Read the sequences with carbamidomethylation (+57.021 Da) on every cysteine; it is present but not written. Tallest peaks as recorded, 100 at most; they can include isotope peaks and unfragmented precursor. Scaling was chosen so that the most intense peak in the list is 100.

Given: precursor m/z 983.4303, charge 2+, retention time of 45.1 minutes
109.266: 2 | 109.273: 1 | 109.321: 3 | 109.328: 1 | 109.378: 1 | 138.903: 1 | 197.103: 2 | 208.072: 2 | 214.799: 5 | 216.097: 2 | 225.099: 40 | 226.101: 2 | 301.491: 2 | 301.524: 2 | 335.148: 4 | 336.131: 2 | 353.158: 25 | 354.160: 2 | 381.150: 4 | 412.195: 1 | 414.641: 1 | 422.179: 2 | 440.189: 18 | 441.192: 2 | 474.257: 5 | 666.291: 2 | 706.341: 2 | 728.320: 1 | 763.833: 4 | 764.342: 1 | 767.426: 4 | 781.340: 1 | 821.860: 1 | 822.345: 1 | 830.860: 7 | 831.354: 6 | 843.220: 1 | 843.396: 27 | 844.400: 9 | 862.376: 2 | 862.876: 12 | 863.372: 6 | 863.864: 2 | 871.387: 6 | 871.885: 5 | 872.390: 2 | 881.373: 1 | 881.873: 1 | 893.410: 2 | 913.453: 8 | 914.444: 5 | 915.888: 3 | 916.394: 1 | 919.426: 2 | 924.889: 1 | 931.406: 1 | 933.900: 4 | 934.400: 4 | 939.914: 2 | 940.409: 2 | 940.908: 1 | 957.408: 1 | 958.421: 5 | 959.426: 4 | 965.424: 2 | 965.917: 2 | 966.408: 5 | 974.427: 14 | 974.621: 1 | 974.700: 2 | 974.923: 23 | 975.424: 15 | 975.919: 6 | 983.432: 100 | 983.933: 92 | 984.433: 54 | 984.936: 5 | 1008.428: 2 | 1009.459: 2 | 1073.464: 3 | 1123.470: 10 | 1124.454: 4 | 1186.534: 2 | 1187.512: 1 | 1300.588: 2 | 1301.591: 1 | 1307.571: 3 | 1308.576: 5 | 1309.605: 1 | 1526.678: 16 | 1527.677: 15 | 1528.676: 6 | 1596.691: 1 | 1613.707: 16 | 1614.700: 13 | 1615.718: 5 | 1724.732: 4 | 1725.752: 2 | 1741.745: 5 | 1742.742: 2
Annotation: 197.103 is a2 | 216.097 is int(QS) | 225.099 is b2 | 226.101 is b2 13C | 335.148 is b3-H2O | 336.131 is b3-NH3 | 353.158 is b3 | 354.160 is b3 13C | 412.195 is a4 | 422.179 is b4-H2O | 440.189 is b4 | 441.192 is b4 13C | 666.291 is b6 | 706.341 is y6 | 763.833 is y13 2+ | 821.860 is b14-H2O 2+ | 822.345 is b14-NH3 2+ | 830.860 is b14 2+ | 843.396 is y7 | 844.400 is y7 13C | 862.376 is y15-H2O 2+ | 862.876 is y15-NH3 2+ | 863.372 is y15-NH3 2+ 13C | 871.387 is y15 2+ | 871.885 is y15 2+ 13C | 872.390 is y15 2+ 13C2 | 881.373 is b15 2+ | 881.873 is b15 2+ 13C | 893.410 is b8 | 915.888 is b16-H2O 2+ | 916.394 is b16-H2O 2+ 13C | 924.889 is b16 2+ | 931.406 is y16-NH3 2+ | 939.914 is y16 2+ | 940.409 is y16 2+ 13C | 940.908 is y16 2+ 13C2 | 958.421 is y8 | 959.426 is y8 13C | 974.427 is parent-H2O 2+ | 974.923 is parent-NH3 2+ | 975.424 is parent-NH3 2+ 13C | 975.919 is parent-NH3 2+ 13C2 | 983.432 is parent 2+ | 983.933 is parent 2+ 13C | 984.433 is parent 2+ 13C2 | 984.936 is parent 2+ 13C3 | 1008.428 is b9 | 1073.464 is y9 | 1123.470 is b10 | 1186.534 is y10 | 1300.588 is y11 | 1301.591 is y11 13C | 1526.678 is y13 | 1527.677 is y13 13C | 1528.676 is y13 13C2 | 1596.691 is y14-NH3 | 1613.707 is y14 | 1614.700 is y14 13C | 1724.732 is y15-NH3 | 1741.745 is y15 | 1742.742 is y15 13C
Likeliest peptide: SHQSPENLDDHREDTSV
Confidence: 0.99
Modifications: none
Calculated monoisotopic mass: 1964.8460 Da
Backbone bonds with an ion: 13 of 16
Source protein: MFSD2 lysolipid transporter B, sphingolipid (MFSD2B, A0A8V0Y3H1)
Residues: 604-620
Observed mass: 1964.846 Da

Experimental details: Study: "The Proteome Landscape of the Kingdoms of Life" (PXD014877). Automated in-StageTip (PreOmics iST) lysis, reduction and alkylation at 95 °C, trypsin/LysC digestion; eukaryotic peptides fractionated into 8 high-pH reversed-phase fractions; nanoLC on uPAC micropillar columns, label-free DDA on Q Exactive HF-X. Sample details: organism: Gallus gallus; fraction: high-pH fraction 7. Protease for the digest: trypsin. Fragmentation was carried out by HCD.